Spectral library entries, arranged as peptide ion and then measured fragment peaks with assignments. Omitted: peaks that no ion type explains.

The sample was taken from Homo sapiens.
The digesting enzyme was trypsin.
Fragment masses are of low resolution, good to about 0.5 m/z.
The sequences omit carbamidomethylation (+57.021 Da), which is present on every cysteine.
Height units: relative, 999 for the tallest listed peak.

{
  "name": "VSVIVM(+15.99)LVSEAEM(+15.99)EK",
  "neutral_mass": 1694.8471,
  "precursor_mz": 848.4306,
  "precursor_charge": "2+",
  "msms": [[381.33,137,"b4-H2O"],[399.45,129,"b4"],[423.24,454,"y3"],[480.42,148,"b5-H2O"],[534.38,153,"y4-H2O"],[552.38,627,"y4"],[623.37,999,"y5"],[624.30,397,"y5 iso1"],[627.48,167,"b6-H2O"],[740.59,824,"b7-H2O"],[752.60,881,"y6"],[758.47,642,"b7"],[926.64,214,"b9-H2O"],[938.48,856,"y8"],[939.51,335,"y8 iso1"],[1051.64,548,"y9"],[1052.58,252,"y9 iso1"],[1144.65,478,"b11"],[1145.59,154,"b11 iso1"],[1198.67,525,"y10"],[1199.56,258,"y10 iso1"],[1273.75,196,"b12"],[1297.75,366,"y11"],[1298.77,360,"y11 iso1"],[1410.77,207,"y12"],[1411.74,172,"y12 iso1"]]
}
Est. probability: 0.99

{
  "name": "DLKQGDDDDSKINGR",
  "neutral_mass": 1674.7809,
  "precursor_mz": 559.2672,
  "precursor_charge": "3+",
  "msms": [[294.16,61,"y5++"],[337.77,388,"y6++"],[346.19,74,"y3"],[357.23,48,"b3"],[395.21,110,"y7++"],[452.91,177,"y8++"],[459.21,243,"y4"],[460.28,93,"y4 iso1"],[483.42,489,"y13+++"],[510.49,272,"y9++"],[521.14,999,"y14+++"],[596.43,424,"y11++"],[600.36,29,"b11-H2O++"],[660.43,288,"y12++"],[674.40,45,"y6"],[724.61,201,"y13++"],[754.34,24,"b7-H2O"],[1002.32,104,"b9"],[1003.30,25,"b9 iso1"]]
}
Est. probability: 0.99

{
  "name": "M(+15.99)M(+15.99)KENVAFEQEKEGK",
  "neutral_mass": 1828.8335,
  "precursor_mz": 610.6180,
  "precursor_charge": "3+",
  "msms": [[204.07,268,"y2"],[461.37,194,"y4"],[533.33,198,"y9++"],[701.35,271,"y6-NH3"],[704.53,354,"y12++"],[718.39,122,"y6"],[768.67,302,"y13++"],[814.03,999,"b13++"],[836.35,197,"b7"],[847.54,196,"y7"],[994.32,285,"y8"],[995.40,211,"y8 iso1"]]
}
Est. probability: 0.99

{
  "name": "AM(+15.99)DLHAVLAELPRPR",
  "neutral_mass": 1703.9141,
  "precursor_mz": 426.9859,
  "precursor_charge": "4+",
  "msms": [[263.09,33,"y4++"],[292.57,52,"b5++"],[319.73,190,"y5++"],[328.14,81,"b6++"],[334.08,78,"b3"],[420.24,222,"y7++ or y11+++"],[458.26,424,"y12+++"],[476.39,405,"y8++"],[496.53,999,"y13+++"],[526.04,271,"y9++"],[545.62,699,"y14+++"],[561.57,281,"y10++"],[584.39,41,"b5"],[686.75,24,"y12++"],[754.41,14,"b7"]]
}
Est. probability: 0.99